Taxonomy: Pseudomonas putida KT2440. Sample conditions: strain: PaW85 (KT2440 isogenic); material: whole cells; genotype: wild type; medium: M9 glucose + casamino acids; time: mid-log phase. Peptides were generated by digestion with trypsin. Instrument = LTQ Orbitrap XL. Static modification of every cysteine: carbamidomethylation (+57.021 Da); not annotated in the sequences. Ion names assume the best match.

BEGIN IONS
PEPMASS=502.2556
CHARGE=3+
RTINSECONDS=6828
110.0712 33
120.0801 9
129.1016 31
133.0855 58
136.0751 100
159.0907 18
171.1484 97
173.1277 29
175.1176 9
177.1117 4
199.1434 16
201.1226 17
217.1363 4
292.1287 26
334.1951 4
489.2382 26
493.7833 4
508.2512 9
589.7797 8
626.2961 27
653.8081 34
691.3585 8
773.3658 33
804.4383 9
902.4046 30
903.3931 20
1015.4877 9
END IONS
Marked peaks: y(1) +R (175.1176) | y(5) (489.2382) | y(6) +H (626.2961) | y(7) +F (773.3658) | y(8) +E (902.4046) | y(9) +L (1015.4877) | y(9) 2+ (508.2512) | y(10) 2+ +Y (589.7797) | y(12) 2+ +GA (653.8081) | b(2) +VV (199.1434) | a(2) (171.1484) | internal GAY (292.1287) | H immonium (110.0712) | F immonium (120.0801) | Y immonium (136.0751)
Peptide: VVGAYLEFHGEGAR
Posterior probability: 99%
Close rivals: none found
Molecular formula: C68H101N19O20 | Theoretical neutral mass: 1503.7470 Da | Mass error: -1.4 ppm | Share of listed intensity explained: 69% | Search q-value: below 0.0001 | Observed mass: 1503.745 Da | Residues the ladder does not order: G3-A4, G10-A13